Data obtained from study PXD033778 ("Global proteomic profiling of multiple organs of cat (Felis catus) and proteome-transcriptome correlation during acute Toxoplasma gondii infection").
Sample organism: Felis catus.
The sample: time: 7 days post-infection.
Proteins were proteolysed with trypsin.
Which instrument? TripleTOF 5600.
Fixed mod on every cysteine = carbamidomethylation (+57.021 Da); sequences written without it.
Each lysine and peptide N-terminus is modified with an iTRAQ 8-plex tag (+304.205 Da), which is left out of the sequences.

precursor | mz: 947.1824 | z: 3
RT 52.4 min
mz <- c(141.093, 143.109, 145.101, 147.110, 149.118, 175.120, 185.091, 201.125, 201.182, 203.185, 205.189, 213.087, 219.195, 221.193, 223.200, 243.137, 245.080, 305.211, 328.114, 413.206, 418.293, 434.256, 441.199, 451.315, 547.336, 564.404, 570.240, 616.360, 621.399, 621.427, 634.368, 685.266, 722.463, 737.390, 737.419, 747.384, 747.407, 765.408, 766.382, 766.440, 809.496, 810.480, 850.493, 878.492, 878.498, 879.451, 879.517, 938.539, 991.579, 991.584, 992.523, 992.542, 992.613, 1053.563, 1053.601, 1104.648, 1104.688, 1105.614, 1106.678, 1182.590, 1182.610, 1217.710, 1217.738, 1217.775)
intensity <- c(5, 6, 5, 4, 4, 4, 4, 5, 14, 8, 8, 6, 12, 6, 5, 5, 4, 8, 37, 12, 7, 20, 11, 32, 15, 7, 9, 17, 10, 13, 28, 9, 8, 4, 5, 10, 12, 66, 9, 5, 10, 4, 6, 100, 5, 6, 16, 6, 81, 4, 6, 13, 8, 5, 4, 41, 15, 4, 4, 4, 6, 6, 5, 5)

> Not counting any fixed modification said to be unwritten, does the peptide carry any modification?
No reportable modification.

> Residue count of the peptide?
It contains 20 residues.

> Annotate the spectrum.
185.091 is int(PD-CO); 213.087 is int(PD); 305.211 is tag ion; 328.114 is int(PDD); 434.256 is b1; 441.199 is int(LPDD); 451.315 is y1; 547.336 is b2; 564.404 is y2; 570.240 is int(PDDIE); 616.360 is b3-H2O; 621.427 is y3; 634.368 is b3; 685.266 is int(PDDIED); 722.463 is y4; 747.407 is b4-H2O; 765.408 is b4; 809.496 is y5; 850.493 is a5; 878.498 is b5; 938.539 is y6; 991.579 is b6; 1053.563 is y7; 1104.648 is b7; 1182.610 is y8; 1217.738 is b8

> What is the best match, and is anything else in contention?
ELSMIILLPDDIEDESTGLK
Confidence: confident, 99%
Could also be: none found

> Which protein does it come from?
Serpin domain-containing protein (SERPINB1, A0ABI7ZJH1), residues 301 to 320.

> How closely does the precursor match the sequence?
The calculated m/z comes out at 947.1872, for an error of -5.1 ppm.

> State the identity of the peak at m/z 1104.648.
m/z 1104.648 is assigned as b7, that is, the first 7 residues (ELSMIIL), charge 1+.

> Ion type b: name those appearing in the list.
b1, b2, b3, b4, b5, b6, b7 and b8.